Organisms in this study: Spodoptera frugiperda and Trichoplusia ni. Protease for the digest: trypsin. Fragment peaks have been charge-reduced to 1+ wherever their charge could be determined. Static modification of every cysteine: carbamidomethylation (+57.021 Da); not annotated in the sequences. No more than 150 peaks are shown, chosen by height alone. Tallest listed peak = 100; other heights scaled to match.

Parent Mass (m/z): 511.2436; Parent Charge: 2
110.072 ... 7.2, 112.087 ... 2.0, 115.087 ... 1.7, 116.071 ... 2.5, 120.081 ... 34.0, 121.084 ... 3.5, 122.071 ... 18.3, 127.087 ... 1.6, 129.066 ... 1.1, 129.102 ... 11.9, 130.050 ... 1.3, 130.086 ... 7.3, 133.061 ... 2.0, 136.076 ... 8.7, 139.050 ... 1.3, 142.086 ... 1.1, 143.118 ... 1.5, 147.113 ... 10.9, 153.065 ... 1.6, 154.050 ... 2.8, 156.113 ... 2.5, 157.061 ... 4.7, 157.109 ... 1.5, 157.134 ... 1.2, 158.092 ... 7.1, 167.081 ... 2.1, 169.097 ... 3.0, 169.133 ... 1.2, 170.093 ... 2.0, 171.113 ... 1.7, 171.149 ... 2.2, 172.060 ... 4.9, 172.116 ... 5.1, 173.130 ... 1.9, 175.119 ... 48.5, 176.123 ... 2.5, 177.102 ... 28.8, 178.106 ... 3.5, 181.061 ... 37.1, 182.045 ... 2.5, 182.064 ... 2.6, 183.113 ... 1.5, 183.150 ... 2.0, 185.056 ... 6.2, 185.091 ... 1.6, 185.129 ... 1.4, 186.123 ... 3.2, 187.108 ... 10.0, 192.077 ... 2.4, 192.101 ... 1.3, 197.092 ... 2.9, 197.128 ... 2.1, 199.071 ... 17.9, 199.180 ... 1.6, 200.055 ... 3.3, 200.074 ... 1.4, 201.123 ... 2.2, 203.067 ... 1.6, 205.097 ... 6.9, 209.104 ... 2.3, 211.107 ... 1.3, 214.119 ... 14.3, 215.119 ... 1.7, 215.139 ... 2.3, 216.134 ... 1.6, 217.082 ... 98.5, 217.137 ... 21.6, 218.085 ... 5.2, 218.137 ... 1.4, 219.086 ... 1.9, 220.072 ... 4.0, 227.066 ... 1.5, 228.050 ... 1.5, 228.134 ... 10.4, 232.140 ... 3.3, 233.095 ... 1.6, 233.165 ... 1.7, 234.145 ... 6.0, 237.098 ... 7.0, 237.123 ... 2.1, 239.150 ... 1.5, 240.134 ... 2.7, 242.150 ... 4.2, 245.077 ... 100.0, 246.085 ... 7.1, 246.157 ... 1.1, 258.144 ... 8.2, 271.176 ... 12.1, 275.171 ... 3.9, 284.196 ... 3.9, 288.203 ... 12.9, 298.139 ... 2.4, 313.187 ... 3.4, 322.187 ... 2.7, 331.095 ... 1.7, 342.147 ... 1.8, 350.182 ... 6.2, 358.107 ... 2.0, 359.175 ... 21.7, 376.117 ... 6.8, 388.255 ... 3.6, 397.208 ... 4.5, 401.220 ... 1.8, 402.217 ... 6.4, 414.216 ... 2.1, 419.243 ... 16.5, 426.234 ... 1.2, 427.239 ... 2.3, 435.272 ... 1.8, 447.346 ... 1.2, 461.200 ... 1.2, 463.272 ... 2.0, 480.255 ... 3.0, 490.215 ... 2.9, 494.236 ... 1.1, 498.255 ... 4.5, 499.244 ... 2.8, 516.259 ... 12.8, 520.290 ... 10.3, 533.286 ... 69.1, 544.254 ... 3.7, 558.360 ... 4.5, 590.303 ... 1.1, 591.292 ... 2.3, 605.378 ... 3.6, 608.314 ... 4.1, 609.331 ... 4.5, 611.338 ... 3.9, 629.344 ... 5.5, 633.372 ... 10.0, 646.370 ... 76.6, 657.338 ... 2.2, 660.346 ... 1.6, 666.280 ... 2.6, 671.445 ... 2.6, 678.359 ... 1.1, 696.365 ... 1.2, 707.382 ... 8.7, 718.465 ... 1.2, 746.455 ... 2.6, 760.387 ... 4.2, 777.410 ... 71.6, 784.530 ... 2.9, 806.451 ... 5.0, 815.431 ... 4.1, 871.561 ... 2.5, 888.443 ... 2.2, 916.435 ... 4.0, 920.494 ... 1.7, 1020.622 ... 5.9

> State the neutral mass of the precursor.
1020.473 Da, found by subtracting 1.00728 from the m/z and multiplying the difference by 2.

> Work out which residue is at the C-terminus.
Residue: arginine (R).

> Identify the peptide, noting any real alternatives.
#1 DEMLNMIR - confident, 99%

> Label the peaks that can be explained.
y1+ +R 175.119, y2+ +I 288.203, y3+ +M 419.243, y4+ +N 533.286, y5+ +L 646.370, y6+ +M 777.410, b2+ +DE 245.077, b3+ +M 376.117, y1-H2O+ 157.109, y1-NH3+ 158.092, y2-NH3+ 271.176, y3-NH3+ 402.217, y4-NH3+ 516.259, y5-NH3+ 629.344, y6-NH3+ 760.387, y7-H2O+ 888.443, b2-H2O+ 227.066, b3-H2O+ 358.107, a2+ 217.082, internal-LN 228.134, internal-MLN 359.175, internal-MLNM 490.215, imm(R-NH3) 112.087, y1+ isotope 176.123, a2+ isotope 218.085, a2+ 2nd isotope 219.086